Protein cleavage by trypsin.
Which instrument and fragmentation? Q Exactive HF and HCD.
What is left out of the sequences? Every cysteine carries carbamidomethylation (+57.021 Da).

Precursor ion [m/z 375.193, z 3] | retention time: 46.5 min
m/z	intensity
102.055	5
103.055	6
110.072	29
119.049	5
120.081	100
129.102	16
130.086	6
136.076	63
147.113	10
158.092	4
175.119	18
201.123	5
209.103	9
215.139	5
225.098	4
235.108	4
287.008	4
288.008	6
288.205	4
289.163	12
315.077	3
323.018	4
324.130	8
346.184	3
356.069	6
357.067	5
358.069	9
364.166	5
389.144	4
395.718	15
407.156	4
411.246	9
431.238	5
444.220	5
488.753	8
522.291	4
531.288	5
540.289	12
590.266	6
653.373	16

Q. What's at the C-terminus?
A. Arginine (R).

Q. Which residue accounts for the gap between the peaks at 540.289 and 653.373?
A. The gap is 113.084, which matches leucine or isoleucine (L/I), residue mass 113.084.

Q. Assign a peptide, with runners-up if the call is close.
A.
#1 FDAHLEHVR (secure, 99%)

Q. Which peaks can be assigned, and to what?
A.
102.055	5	immonium E
103.055	6	?
110.072	29	immonium H
119.049	5	?
120.081	100	immonium F
129.102	16	?
130.086	6	?
136.076	63	?
147.113	10	?
158.092	4	y1-NH3
175.119	18	y1
201.123	5	?
209.103	9	internal-AH
215.139	5	?
225.098	4	?
235.108	4	a2
287.008	4	?
288.008	6	?
288.205	4	?
289.163	12	?
315.077	3	?
323.018	4	?
324.130	8	internal-DAH
346.184	3	?
356.069	6	?
357.067	5	?
358.069	9	?
364.166	5	?
389.144	4	?
395.718	15	y6++
407.156	4	?
411.246	9	y3
431.238	5	y7++
444.220	5	?
488.753	8	y8++
522.291	4	?
531.288	5	?
540.289	12	y4
590.266	6	?
653.373	16	y5

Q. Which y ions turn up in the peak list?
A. y1, y3, y4, y5, y6, y7 and y8.